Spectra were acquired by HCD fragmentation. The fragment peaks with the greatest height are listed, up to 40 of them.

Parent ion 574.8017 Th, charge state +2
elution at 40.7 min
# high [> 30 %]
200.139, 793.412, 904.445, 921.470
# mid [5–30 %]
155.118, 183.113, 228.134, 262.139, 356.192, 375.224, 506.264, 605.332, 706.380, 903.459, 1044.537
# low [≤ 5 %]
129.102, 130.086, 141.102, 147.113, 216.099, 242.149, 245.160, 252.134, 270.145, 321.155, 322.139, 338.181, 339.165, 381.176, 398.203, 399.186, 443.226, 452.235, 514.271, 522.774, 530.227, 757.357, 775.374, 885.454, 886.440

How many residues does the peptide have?
It contains 10 residues.

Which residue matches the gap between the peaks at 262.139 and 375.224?
The spacing comes out at 113.085. That corresponds to leucine or isoleucine (L/I), residue mass 113.084.

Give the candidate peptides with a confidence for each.
NIQSTVMLDK
P(correct): 99%

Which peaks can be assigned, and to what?
200.14 a2, 921.47 y8, 793.41 y7, 904.45 y8-NH3, 228.13 b2, 506.26 y4, 706.38 y6, 903.46 y8-H2O, 262.14 y2, 375.22 y3, 356.19 b3, 605.33 y5, 147.11 y1, 452.24 y8-H2O^2+, 129.10 y1-H2O, 242.15 IQ internal, 339.17 b3-NH3, 130.09 y1-NH3, 757.36 b7-NH3, 216.10 QS internal, 338.18 b3-H2O, 443.23 b4

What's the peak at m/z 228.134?
The peak at m/z 228.134 belongs to b2, i.e. the first 2 residues (NI), charge 1+.

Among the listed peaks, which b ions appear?
b2, b3 and b4.

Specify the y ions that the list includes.
y1, y2, y3, y4, y5, y6, y7 and y8.

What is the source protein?
Signal transducer and activator of transcription 1-alpha/beta (STAT1, P42224), residues 129 to 138.